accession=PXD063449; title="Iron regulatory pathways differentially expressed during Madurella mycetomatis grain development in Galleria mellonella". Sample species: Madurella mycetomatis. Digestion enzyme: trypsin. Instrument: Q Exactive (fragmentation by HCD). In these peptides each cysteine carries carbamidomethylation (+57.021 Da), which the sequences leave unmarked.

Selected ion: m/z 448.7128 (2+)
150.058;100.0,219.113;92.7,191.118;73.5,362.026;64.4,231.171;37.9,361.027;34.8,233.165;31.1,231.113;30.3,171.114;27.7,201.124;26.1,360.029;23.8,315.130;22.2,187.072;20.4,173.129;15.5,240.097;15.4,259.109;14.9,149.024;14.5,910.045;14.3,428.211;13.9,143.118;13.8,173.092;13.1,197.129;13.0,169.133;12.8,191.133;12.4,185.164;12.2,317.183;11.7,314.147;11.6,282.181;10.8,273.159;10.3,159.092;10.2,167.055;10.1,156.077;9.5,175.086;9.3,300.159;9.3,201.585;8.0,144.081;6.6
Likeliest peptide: IGEQFTAM
Est. probability: 0.95
Modified residues: none
Calculated mass: 895.4110 Da
Matched intensity: 19%
Backbone bonds with an ion: 4 of 7
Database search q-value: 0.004
Protein: Tubulin beta chain (MMYC01_208387, A0A175W1F8)
Termini: one end was not made by the enzyme
What each peak is: y1 (150.058), b2 (171.114), b4 (428.211), a2 (143.118), b3 (300.159)